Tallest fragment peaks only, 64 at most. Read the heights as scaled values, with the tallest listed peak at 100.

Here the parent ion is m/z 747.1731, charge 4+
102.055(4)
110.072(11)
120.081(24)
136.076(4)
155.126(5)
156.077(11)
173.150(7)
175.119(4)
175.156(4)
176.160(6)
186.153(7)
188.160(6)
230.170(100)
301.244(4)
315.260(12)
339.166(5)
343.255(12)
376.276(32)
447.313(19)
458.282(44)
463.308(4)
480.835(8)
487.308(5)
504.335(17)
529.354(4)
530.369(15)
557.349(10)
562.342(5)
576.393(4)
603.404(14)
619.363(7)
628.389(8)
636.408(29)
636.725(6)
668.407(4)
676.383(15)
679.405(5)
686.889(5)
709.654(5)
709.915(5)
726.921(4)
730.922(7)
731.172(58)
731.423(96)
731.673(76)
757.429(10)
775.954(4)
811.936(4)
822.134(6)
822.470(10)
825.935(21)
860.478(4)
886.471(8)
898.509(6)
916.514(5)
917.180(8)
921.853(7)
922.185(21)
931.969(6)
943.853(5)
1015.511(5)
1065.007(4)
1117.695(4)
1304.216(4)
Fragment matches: 102.055 (E immonium) | 136.076 (Y immonium) | 230.170 (intact tag) | 315.260 (a1) | 343.255 (b1) | 376.276 (y1) | 458.282 (b2) | 480.835 (y4^2+) | 487.308 (y2-NH3) | 504.335 (y2) | 529.354 (a3) | 530.369 (y5^2+) | 557.349 (b3) | 603.404 (y3) | 628.389 (b4) | 636.408 (y7-CH4SO^2+) | 668.407 (y7^2+) | 686.889 (b8^2+) | 731.172 (parent-CH4SO^4+) | 731.423 (parent-CH4SO^4+ iso1) | 731.673 (parent-CH4SO^4+ iso2) | 757.429 (b5) | 825.935 (b10^2+) | 886.471 (b6) | 1015.511 (b7)
Proposed peptide: [+229.1629]-IDVAEEEK[+229.1629]YDM[+15.9949]EVK[+229.1629]VQK[+229.1629]
Conf.: firm
From protein: Troponin I, fast skeletal muscle (Tnni2, P13412) | Protein positions: 72-88 | Measured neutral mass: 2984.663 Da | Order not fixed by the main ion series: Y9-D10, M11-E12

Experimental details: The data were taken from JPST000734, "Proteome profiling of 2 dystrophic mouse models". Organism of origin: Mus musculus. The sample: strain: C57BL/6 background; material: tibialis anterior muscle; health: mixed: healthy and Duchenne muscular dystrophy models; time: 16 weeks of age; multiplexed genotypes: wild type, mdx, mdx52 (3 mice each); fraction: IEF fraction 46. The proteins had been digested by trypsin. Which instrument and fragmentation? Q Exactive and HCD.